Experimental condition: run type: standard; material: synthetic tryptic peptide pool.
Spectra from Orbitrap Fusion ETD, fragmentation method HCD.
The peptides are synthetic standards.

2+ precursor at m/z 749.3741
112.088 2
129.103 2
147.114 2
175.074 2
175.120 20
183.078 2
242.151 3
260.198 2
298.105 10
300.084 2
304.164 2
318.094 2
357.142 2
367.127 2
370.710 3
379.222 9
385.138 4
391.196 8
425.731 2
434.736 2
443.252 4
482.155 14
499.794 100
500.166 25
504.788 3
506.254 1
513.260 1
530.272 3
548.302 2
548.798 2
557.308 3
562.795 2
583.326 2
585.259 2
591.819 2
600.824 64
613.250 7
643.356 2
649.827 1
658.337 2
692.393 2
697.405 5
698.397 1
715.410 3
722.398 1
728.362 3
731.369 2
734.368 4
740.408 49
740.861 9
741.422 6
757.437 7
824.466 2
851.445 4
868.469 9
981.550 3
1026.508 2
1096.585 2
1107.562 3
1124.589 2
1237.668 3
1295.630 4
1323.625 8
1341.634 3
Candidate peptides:
1) [Gln->pyro-Glu]-QADSDLQPLRSER - confident
PTMs: cyclisation to pyroglutamate on the N-terminus | Chemical formula: C61H100N20O24 | Calculated mass: 1496.7219 Da | Precursor mass error: +7.8 ppm | Bonds covered: 9 of 12 | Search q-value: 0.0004 | Observed mass: 1496.734 Da | Order not shown by the fragments: Q1-A2, P8-R10
Peak annotations: [(112.088, "imm. R-NH3"), (175.120, "y1"), (183.078, "b2"), (242.151, "internal LQ"), (298.105, "b3"), (300.084, "internal DSD-H2O"), (304.164, "y2"), (318.094, "internal DSD"), (357.142, "a4"), (367.127, "b4-H2O"), (370.710, "y6-NH3++"), (379.222, "y6++"), (385.138, "b4"), (391.196, "y3"), (434.736, "y7-NH3++"), (443.252, "y7++"), (482.155, "b5-H2O"), (499.794, "y8++"), (500.166, "b5"), (530.272, "y4-NH3"), (548.302, "y9-H2O++"), (548.798, "y9-NH3++"), (557.308, "y9++"), (583.326, "internal PLRSE"), (585.259, "a6"), (591.819, "y10-H2O++"), (600.824, "y10++"), (613.250, "b6"), (643.356, "y5-NH3"), (649.827, "y11-NH3++"), (658.337, "y11++"), (740.408, "y6-NH3"), (740.861, "precursor-NH3++"), (741.422, "y6-NH3 isotope"), (757.437, "y6"), (868.469, "y7-NH3"), (981.550, "y8-NH3"), (1096.585, "y9-NH3"), (1295.630, "a12"), (1323.625, "b12")]